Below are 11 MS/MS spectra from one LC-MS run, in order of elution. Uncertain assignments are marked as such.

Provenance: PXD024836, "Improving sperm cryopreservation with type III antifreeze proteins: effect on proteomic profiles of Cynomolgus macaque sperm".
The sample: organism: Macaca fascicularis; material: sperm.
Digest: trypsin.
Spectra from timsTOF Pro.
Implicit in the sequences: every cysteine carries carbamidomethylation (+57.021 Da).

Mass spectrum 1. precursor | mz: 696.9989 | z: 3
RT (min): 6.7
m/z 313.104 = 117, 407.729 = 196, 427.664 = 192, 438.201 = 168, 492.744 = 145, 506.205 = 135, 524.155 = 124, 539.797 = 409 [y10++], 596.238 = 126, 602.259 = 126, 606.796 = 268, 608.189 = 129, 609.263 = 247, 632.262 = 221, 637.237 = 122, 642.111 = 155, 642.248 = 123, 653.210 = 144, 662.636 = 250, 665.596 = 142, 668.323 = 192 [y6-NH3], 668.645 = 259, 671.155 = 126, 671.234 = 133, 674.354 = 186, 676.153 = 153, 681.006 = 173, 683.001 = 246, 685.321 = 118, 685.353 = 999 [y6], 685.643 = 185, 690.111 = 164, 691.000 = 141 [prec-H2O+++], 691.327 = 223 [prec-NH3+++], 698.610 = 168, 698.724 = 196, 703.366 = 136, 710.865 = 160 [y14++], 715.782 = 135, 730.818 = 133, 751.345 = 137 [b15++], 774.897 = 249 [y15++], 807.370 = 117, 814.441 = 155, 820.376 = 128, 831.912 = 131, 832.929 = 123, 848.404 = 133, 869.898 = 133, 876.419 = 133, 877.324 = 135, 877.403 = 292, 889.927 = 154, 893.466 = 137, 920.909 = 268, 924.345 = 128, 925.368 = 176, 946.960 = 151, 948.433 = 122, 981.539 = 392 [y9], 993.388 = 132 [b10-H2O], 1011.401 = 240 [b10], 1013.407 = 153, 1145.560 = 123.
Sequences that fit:
1. NTNN(-nh3)NQSPSAPPAKPPSTQR (prob. 0.10)
2. N(-nh3)TNNNQSPSAPPAKPPSTQR (prob. 0.10)
3. NTN(-nh3)NNQSPSAPPAKPPSTQR (prob. 0.10)
4. another sequence or form (prob. 0.70)
These differ only in where the modification sits.

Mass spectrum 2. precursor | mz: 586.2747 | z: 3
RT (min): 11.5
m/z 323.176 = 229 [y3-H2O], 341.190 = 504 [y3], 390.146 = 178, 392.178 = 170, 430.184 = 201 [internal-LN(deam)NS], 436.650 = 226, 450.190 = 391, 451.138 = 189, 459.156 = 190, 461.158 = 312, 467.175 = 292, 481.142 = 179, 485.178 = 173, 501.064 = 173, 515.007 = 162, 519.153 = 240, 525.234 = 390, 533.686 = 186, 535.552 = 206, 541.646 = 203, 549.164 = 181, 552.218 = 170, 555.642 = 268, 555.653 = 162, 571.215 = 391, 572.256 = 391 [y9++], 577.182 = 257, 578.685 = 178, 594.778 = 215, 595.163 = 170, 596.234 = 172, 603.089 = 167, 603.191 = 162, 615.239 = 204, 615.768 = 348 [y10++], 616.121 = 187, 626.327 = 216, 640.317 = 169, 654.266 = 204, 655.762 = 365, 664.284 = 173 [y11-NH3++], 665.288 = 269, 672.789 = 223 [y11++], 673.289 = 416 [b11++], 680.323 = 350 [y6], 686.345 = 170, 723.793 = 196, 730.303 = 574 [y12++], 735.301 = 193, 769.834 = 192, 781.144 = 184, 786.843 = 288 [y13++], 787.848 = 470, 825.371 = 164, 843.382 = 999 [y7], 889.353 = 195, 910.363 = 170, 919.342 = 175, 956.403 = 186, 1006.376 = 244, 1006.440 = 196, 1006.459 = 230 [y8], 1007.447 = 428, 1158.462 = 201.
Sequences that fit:
1. ALLN(deam)NSHYYHMAHGK (prob. 0.65)
2. ALLNN(deam)SHYYHMAHGK (prob. 0.30)
These differ only in where the modification sits.

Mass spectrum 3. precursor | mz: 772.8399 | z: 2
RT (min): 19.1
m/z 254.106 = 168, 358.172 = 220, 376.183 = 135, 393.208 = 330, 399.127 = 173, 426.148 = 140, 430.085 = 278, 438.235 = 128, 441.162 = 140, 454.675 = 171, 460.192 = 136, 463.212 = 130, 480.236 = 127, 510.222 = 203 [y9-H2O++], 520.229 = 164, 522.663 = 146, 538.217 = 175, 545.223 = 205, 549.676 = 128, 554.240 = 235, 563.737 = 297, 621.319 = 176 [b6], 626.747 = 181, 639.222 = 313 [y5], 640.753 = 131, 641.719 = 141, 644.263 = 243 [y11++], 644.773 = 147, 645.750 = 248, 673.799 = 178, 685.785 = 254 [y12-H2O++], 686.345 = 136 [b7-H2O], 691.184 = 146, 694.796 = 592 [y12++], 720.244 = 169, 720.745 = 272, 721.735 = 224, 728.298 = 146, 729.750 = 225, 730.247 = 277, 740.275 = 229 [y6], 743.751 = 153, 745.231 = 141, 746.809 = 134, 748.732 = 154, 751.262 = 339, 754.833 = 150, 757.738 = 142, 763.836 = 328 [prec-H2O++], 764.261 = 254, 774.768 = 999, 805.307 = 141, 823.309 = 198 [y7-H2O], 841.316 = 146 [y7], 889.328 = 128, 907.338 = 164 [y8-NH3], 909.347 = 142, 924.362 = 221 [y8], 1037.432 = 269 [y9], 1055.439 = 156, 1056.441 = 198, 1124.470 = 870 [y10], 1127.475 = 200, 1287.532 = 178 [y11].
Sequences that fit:
1. GVTYSLT(-h2o)TTCCSGR (prob. 0.65)
2. GVTYSLTT(-h2o)TCCSGR (prob. 0.25)
These differ only in where the modification sits.

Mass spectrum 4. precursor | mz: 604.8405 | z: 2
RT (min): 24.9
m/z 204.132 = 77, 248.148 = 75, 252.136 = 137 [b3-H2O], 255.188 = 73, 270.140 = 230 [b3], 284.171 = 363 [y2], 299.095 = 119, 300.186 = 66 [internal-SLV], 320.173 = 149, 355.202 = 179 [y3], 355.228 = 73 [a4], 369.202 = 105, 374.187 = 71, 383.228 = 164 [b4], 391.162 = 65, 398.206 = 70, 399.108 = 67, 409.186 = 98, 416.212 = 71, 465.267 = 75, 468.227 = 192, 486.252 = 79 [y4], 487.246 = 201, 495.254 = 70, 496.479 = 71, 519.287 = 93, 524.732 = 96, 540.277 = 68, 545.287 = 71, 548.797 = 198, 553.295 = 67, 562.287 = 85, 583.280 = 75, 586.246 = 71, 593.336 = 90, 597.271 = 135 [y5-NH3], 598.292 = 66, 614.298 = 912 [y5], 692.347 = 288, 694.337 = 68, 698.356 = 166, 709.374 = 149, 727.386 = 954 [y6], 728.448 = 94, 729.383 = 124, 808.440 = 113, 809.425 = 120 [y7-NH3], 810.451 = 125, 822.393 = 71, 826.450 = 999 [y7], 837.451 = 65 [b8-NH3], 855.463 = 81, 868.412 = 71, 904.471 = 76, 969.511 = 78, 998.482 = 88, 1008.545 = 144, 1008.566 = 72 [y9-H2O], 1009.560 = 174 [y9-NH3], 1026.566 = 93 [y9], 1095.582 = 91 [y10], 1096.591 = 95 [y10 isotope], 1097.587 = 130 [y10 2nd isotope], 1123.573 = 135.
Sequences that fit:
1. LS(-h2o)SLVIQMAHK (prob. 0.60)
2. LSS(-h2o)LVIQMAHK (prob. 0.30)
These differ only in where the modification sits.

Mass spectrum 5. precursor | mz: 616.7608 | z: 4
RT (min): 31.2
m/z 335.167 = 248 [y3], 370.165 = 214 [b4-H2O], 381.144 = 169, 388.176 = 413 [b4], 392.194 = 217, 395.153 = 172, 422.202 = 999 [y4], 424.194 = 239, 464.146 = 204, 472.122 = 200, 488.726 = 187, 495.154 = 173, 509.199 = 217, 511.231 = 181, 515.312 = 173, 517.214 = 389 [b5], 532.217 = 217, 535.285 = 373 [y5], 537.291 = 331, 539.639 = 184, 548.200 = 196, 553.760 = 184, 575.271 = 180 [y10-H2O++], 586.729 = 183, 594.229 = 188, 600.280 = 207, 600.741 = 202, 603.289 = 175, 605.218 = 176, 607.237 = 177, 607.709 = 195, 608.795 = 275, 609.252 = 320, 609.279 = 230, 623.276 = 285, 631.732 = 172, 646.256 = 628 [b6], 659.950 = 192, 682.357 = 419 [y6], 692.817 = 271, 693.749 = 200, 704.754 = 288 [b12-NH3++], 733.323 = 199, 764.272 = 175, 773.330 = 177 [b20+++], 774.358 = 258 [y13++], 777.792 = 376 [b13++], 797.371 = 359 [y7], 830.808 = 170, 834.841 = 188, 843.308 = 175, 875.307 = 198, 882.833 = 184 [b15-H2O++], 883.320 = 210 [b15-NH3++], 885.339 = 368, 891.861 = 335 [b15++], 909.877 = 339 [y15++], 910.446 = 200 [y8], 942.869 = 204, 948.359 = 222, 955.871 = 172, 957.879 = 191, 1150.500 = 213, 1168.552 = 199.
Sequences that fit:
1. SDKGEEQ(-nh3)CQDHQELDFISGMK (prob. 0.25)
2. SDKGEEQCQDHQ(-nh3)ELDFISGMK (prob. 0.05)
3. SDKGEEQCQ(-nh3)DHQELDFISGMK (prob. 0.05)
4. another sequence or form (prob. 0.65)
These differ only in where the modification sits.

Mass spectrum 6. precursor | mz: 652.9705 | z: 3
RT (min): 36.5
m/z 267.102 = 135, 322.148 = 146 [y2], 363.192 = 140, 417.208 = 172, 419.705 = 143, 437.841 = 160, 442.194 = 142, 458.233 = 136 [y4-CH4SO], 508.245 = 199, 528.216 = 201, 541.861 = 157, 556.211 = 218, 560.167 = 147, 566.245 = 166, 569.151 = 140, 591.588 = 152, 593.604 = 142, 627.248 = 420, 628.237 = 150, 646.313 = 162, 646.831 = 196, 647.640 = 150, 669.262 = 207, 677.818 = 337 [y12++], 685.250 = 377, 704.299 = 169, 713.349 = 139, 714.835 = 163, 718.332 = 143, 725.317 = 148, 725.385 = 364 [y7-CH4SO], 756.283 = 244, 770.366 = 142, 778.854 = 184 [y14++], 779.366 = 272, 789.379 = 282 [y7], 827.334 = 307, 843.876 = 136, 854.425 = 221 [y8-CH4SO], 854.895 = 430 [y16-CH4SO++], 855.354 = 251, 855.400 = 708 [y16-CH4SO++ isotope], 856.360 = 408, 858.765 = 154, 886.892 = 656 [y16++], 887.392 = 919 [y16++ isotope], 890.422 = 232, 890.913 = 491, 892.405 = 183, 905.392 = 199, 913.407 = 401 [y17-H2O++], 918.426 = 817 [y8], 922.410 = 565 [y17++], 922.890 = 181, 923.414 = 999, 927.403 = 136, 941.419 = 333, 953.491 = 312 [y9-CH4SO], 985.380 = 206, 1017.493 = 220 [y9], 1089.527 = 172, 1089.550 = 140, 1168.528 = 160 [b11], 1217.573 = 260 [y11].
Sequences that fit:
1. IASEMAHEAVELT(-h2o)AAEM(ox)R (prob. 0.60)
2. IASEMAHEAVELTAAE(-h2o)M(ox)R (prob. 0.25)
3. another sequence or form (prob. 0.15)
These differ only in where the modification sits.

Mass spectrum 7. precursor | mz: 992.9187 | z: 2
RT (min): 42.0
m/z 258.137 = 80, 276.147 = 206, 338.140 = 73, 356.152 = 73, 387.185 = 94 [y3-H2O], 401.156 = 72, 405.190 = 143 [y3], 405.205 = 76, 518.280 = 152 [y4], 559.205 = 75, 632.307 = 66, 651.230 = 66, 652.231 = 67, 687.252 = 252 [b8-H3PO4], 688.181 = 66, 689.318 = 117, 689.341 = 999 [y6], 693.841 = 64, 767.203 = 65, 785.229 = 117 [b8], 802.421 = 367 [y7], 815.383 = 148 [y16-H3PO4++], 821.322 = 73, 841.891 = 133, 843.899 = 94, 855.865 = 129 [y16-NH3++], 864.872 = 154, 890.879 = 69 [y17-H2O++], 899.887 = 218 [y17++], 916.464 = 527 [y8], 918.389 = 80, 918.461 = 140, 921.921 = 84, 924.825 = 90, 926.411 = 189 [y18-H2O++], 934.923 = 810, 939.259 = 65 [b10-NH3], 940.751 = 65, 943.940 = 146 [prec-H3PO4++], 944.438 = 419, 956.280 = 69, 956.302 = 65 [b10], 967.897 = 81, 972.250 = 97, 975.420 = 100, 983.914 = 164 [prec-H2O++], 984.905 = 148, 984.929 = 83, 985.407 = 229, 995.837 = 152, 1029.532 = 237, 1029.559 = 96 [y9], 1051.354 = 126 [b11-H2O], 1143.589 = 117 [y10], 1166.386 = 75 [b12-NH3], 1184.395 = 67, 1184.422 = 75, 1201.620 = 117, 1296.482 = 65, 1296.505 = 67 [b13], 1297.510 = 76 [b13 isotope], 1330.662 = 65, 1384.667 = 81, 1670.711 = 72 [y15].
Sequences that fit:
1. DAAGSSS(ph)EGNLNLGNLEEK (prob. 0.40)
2. DAAGS(ph)SSEGNLNLGNLEEK (prob. 0.35)
3. DAAGSS(ph)SEGNLNLGNLEEK (prob. 0.25)
These differ only in where the modification sits.

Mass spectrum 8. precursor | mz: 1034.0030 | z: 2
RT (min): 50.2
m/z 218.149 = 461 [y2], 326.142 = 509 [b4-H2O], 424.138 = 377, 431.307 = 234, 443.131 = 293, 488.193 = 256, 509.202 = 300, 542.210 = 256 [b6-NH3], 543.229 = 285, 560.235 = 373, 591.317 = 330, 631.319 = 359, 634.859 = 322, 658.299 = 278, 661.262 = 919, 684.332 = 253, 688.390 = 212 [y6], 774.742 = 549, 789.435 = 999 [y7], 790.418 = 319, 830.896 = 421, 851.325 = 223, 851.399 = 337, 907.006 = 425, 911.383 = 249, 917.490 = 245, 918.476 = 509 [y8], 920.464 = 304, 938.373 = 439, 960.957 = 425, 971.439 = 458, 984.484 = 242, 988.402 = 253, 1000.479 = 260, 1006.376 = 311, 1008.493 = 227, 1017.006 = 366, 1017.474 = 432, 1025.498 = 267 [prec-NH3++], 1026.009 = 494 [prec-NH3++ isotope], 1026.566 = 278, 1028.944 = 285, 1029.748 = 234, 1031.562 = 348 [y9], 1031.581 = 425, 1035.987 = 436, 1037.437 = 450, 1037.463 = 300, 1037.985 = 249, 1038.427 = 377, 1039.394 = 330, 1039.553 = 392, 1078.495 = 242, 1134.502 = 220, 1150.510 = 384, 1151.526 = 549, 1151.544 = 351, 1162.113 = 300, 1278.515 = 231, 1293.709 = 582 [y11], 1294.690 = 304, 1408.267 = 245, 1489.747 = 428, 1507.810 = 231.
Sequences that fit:
1. TQGGSQTNYVLQ(deam)TEELVAK (prob. 0.30)
2. TQ(deam)GGSQTNYVLQTEELVAK (prob. 0.25)
3. TQGGSQ(deam)TNYVLQTEELVAK (prob. 0.10)
4. another sequence or form (prob. 0.35)
These differ only in where the modification sits.

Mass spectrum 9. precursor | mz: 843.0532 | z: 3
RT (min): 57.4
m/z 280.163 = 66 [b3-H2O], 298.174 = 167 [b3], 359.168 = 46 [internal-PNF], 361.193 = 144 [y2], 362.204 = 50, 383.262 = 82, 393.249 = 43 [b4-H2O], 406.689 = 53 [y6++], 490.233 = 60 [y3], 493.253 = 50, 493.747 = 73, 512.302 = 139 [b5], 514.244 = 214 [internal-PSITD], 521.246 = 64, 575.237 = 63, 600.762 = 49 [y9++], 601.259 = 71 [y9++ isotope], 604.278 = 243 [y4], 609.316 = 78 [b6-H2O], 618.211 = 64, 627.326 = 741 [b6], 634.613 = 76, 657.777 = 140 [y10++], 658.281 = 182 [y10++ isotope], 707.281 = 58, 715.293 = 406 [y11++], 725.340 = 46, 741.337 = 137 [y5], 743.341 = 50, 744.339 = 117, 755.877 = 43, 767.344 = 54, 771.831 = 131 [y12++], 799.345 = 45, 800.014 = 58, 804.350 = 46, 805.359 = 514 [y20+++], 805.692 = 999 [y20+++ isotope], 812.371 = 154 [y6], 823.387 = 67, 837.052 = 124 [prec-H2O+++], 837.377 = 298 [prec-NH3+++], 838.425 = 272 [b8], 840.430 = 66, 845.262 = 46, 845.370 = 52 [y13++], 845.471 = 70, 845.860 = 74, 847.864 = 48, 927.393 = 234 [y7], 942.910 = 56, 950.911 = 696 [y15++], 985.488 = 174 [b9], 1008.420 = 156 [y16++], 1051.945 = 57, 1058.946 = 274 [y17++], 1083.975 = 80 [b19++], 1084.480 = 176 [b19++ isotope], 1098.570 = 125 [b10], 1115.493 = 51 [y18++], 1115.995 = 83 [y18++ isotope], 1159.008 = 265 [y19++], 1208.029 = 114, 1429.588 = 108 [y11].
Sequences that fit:
1. IPSITDPNFIN(deam)NCLDAHNEWR (prob. 0.75)
2. IPSITDPNFINN(deam)CLDAHNEWR (prob. 0.15)
3. PISITDPNFIN(deam)NCLDAHNEWR (prob. 0.10)

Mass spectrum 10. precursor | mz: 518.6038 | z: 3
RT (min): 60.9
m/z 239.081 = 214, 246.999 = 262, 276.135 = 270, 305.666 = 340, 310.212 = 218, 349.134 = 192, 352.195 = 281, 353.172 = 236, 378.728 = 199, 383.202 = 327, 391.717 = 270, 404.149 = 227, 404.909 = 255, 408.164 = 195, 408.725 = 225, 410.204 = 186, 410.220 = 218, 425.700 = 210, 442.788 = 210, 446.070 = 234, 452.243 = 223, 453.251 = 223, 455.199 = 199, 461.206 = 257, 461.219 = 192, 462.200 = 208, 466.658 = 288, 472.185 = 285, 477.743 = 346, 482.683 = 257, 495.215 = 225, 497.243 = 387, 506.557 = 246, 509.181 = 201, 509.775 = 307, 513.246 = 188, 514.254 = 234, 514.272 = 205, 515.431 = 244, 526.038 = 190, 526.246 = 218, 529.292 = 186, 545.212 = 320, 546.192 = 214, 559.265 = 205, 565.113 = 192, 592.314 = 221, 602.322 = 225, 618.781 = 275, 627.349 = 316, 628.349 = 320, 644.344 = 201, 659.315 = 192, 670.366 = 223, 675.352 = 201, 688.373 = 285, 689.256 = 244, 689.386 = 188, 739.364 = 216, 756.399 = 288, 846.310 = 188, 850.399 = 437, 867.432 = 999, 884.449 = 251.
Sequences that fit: none found

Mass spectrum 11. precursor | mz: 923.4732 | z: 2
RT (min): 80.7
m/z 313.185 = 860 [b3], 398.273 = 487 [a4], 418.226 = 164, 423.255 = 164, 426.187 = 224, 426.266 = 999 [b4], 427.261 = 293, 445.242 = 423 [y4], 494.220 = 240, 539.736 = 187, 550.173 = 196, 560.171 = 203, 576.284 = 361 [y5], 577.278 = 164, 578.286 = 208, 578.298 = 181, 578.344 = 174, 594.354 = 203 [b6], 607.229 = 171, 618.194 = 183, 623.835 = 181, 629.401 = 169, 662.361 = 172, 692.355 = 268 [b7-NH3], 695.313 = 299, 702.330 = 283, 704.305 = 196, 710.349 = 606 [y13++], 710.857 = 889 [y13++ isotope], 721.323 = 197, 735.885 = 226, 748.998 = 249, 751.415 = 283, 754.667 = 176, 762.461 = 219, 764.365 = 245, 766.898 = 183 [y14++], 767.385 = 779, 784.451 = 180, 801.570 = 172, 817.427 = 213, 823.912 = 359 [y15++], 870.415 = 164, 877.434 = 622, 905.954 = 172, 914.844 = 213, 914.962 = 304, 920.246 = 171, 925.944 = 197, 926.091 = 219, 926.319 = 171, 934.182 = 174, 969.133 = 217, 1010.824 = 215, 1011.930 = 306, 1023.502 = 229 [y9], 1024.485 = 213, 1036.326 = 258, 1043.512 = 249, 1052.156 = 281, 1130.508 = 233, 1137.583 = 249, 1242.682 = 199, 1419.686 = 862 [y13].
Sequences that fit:
1. VVNLPADLFNSVMNVGR via the M+1 peak (prob. 0.30)
2. another sequence or form (prob. 0.70)